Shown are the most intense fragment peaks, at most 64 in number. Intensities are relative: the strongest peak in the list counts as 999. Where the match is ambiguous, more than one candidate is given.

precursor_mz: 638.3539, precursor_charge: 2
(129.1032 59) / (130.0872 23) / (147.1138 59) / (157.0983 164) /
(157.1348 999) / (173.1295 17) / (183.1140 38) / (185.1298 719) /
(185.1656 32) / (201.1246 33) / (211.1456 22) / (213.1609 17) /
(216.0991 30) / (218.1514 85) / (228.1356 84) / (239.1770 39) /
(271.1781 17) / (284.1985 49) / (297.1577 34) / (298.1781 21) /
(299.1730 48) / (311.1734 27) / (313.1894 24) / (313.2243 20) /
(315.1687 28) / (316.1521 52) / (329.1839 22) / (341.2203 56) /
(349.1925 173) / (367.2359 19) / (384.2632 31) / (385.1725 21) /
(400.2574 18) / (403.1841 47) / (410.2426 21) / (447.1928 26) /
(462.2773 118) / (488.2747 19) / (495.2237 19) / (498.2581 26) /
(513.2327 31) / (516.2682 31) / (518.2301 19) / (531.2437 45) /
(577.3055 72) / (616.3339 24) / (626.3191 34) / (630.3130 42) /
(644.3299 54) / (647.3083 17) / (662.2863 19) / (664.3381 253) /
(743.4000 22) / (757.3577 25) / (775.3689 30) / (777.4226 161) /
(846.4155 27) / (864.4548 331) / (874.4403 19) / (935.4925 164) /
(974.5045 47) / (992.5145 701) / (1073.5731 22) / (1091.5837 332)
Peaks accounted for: y(1)-H2O+ (129.1032); y(1)-NH3+ (130.0872); y(1)+ (147.1138); int VG (157.0983); a(2)+ (157.1348); b(2)+ (185.1298); int IV-CO (185.1656); y(2)-NH3+ (201.1246); int IV (213.1609); int GAS (216.0991); y(2)+ (218.1514); int VGA (228.1356); b(3)+ (284.1985); a(4)+ (313.2243); int VGAS (315.1687); int LSD (316.1521); int GASL (329.1839); b(4)+ (341.2203); y(3)+ (349.1925); int SLSD (403.1841); int SDIM (447.1928); y(4)+ (462.2773); y(5)+ (577.3055); y(6)-NH3+ (647.3083); y(6)+ (664.3381); y(7)+ (777.4226); y(8)+ (864.4548); y(9)+ (935.4925); y(10)-H2O+ (974.5045); y(10)+ (992.5145); y(11)-H2O+ (1073.5731); y(11)+ (1091.5837)
Match: AIVGASLSDIMAK [99%]
Chemical formula: C55H98N14O18S
Theoretical neutral mass: 1274.6904 Da
Error: +2.2 ppm
Share of listed intensity explained: 85%
Taxon: Trichoplusia ni
Measured neutral mass: 1274.693 Da
Residues the ladder does not order: A1-I2

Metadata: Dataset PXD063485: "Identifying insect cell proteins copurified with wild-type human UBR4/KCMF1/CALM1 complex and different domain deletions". Material from Trichoplusia ni was analysed. Sample details: strain: High Five cells; material: purified recombinant human UBR4/KCMF1/CALM1 complex with copurified insect proteins; extract: HisTrap affinity and size-exclusion purification. Proteins were digested with trypsin. For these measurements the instrument was Orbitrap Exploris 480 and fragmentation was done by HCD.